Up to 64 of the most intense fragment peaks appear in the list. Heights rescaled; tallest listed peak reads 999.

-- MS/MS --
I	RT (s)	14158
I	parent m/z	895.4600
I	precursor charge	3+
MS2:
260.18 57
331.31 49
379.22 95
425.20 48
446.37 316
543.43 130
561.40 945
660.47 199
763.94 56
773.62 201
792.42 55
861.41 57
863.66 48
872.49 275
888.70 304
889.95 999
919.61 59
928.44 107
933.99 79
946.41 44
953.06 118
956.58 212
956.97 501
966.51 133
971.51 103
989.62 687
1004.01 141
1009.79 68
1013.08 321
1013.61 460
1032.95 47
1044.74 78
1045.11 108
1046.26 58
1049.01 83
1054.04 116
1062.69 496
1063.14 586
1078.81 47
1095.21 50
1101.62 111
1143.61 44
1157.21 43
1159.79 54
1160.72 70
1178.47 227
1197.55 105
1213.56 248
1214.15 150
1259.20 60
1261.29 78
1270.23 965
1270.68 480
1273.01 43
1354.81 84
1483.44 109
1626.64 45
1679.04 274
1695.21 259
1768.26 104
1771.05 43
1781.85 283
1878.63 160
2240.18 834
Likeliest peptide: FESYKPDVIVAFEGLTDLVDDALK, 99%
Molecular formula: C124H190N26O40
Theoretical neutral mass: 2683.3633 Da
Matched intensity: 45%
Bond coverage: 10 of 23
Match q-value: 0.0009
Protein's organism: Desulfonema limicola
Observed mass: 2683.358 Da
Peak assignments:
331.31: y3
446.37: y4
543.43: y5-H2O
561.40: y5
660.47: y6
773.62: y7
888.70: y8
889.95: prec-H2O+++
956.97: b17++
966.51: b8
971.51: y9-H2O
989.62: y9
1004.01: b18-H2O++
1013.08: b18++
1054.04: b19-H2O++ or b19-NH3++
1062.69: b19++
1159.79: y11
1160.72: b10-H2O
1213.56: b22++

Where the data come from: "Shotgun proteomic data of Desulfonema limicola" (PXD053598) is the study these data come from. Organism(s): Desulfonema limicola str. Jadebusen. Conditions of this sample: strain: Jadebusen; material: cells; extract: whole-cell urea/thiourea lysate, tryptic in-solution digest (shotgun). For digestion, trypsin was used. Analysis was carried out on Bruker Daltonics amaZon series. Fragments were measured at unit resolution, so match them within 0.5 m/z.